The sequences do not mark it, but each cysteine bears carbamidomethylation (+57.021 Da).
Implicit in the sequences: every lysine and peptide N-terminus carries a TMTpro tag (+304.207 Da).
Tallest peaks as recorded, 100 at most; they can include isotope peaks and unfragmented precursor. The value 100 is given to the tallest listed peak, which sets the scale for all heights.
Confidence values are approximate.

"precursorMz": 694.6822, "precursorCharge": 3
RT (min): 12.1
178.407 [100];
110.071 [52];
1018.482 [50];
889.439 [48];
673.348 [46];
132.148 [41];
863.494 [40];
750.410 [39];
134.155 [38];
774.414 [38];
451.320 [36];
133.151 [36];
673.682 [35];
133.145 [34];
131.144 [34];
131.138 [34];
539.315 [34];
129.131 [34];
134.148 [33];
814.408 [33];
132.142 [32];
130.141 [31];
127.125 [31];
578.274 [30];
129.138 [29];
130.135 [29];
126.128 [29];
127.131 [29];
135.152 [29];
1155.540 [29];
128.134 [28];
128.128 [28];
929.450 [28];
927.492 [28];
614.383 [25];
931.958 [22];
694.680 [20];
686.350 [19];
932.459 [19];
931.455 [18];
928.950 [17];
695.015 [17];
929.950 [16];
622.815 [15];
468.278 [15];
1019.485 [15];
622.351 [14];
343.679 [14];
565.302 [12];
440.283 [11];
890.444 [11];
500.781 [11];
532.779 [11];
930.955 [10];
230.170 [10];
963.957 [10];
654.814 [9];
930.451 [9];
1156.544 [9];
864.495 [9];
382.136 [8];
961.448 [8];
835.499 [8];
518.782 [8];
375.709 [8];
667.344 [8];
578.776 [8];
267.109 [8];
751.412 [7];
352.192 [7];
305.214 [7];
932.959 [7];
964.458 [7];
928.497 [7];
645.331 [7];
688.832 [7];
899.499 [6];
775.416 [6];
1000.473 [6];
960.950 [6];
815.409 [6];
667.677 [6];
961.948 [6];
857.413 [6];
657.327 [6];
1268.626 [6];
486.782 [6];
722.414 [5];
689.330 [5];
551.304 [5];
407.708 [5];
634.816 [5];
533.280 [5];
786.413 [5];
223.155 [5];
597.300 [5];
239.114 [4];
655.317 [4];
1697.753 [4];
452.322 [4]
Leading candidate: YAM[+15.9949]QLHEDCYK
Confidence: 99%
Molecular formula: C79[13C]14H142N18[15N]4O27S2
Error: +1.9 ppm
Explained intensity: 76%
Cleavages seen: 10 of 10
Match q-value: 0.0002
From protein: Nonsense-mediated mRNA decay factor SMG8 (SMG8, Q8ND04)
Position in protein: 547-557
Organism: Homo sapiens
Stretches of unproven order: none
What each peak is: 110.071 [immonium H] | 126.128 [reporter] | 127.125 [reporter] | 127.131 [reporter] | 128.128 [reporter] | 128.134 [reporter] | 129.131 [reporter] | 129.138 [reporter] | 130.135 [reporter] | 130.141 [reporter] | 131.138 [reporter] | 131.144 [reporter] | 132.142 [reporter] | 132.148 [reporter] | 133.145 [reporter] | 133.151 [reporter] | 134.148 [reporter] | 134.155 [reporter] | 135.152 [reporter] | 239.114 [int. HE-CO] | 267.109 [int. HE] | 305.214 [whole tag] | 382.136 [int. HED] | 440.283 [a1] | 451.320 [y1] | 452.322 [y1 isotope] | 468.278 [b1] | 532.779 [b6++] | 533.280 [b6++ isotope] | 539.315 [b2] | 578.274 [y6++] | 578.776 [y6++ isotope] | 597.300 [b7++] | 614.383 [y2] | 622.351 [b3-CH4SO] | 634.816 [y7++] | 654.814 [b8++] | 655.317 [b8++ isotope] | 673.348 [p-CH4SO+++] | 673.682 [p-CH4SO+++ isotope] | 686.350 [b3] | 694.680 [p+++] | 695.015 [p+++ isotope] | 750.410 [b4-CH4SO] | 751.412 [b4-CH4SO isotope] | 774.414 [y3] | 775.416 [y3 isotope] | 786.413 [a4] | 814.408 [b4] | 815.409 [b4 isotope] | 863.494 [b5-CH4SO] | 864.495 [b5-CH4SO isotope] | 889.439 [y4] | 890.444 [y4 isotope] | 899.499 [a5] | 927.492 [b5] | 928.497 [b5 isotope] | 1000.473 [y5-H2O] | 1018.482 [y5] | 1019.485 [y5 isotope] | 1155.540 [y6] | 1156.544 [y6 isotope] | 1268.626 [y7]

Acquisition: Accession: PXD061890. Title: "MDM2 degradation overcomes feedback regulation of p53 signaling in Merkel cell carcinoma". The sample material stems from Homo sapiens. The proteins had been digested by trypsin. Fragmentation was carried out by HCD, with Orbitrap Fusion Lumos as the instrument.